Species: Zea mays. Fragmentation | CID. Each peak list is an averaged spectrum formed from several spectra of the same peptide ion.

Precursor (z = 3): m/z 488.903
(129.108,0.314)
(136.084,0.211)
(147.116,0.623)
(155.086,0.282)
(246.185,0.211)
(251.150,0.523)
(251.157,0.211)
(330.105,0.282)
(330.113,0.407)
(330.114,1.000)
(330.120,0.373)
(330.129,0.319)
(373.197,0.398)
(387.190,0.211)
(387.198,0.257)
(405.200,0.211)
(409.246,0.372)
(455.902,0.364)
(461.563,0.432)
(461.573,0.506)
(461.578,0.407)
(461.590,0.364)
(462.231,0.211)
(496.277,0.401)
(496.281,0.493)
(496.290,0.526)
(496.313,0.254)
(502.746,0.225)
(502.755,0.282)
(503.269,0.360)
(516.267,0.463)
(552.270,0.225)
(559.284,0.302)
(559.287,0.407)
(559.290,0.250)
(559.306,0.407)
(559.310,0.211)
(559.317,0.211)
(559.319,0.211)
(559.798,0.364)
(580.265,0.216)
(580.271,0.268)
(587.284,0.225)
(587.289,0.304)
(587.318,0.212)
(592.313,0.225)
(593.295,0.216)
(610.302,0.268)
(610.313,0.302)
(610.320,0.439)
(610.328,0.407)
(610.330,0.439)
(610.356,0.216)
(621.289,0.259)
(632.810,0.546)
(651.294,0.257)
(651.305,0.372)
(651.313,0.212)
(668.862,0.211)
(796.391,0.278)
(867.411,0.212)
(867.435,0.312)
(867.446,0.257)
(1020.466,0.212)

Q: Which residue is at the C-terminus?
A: Lysine (K)

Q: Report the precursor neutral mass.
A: 1463.687 Da, where the mass equals 3 times (m/z − 1.00728).

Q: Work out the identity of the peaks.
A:
| m/z | ion |
|---|---|
| 147.12 | y1 |
| 246.19 | y2 |
| 330.11 | b3-H2O |
| 373.20 | y9+++ |
| 409.25 | y3 |
| 496.28 | y4 |
| 502.76 | y8++ |
| 559.29 | y9++ |
| 580.27 | b5-H2O |
| 592.31 | y5-H2O |
| 593.30 | y5-NH3 |
| 610.32 | y5 |
| 632.81 | y10++ |
| 651.29 | b6-H2O |
| 796.39 | y6 |
| 867.44 | y7 |

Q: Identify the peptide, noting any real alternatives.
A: EAM[Oxidation]LHAWNSYVK - firm, 99%